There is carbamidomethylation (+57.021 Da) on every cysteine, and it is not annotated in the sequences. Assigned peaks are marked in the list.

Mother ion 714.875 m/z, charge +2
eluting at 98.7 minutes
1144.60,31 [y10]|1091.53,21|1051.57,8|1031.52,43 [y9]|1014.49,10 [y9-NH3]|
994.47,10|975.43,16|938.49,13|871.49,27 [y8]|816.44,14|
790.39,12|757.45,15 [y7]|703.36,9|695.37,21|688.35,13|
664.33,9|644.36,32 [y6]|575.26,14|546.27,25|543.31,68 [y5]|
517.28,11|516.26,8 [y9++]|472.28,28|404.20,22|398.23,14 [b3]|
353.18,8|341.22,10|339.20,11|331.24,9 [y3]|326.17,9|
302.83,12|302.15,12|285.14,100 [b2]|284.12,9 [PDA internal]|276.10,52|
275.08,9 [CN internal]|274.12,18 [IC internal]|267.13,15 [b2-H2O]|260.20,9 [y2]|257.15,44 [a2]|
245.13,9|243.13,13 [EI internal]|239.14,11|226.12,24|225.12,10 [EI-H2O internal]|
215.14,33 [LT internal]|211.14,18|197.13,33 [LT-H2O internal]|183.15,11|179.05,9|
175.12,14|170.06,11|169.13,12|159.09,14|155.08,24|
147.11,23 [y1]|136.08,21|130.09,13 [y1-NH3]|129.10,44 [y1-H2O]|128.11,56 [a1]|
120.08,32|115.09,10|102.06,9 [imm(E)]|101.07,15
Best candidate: (ac)-LEICNLTPDALK
Probability: 0.85
Modified residues: acetylation on the N-terminus
Explained intensity: 54%
Cleavages seen: 9 of 11
Source protein: Calpain-1 catalytic subunit (Capn1, O35350)
Residues: 348-359
Taxon: Mus musculus
Measured neutral mass: 1427.735 Da

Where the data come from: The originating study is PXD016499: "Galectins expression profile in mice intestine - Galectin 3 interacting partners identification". Organism(s): Mus musculus. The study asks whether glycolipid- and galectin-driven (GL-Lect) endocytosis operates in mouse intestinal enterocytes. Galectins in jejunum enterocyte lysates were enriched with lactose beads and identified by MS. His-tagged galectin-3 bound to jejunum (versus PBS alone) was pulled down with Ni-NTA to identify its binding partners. Sample conditions: strain: C57BL/6; material: jejunum enterocytes. Protein digestion was performed with trypsin. For these spectra the fragmentation method was HCD.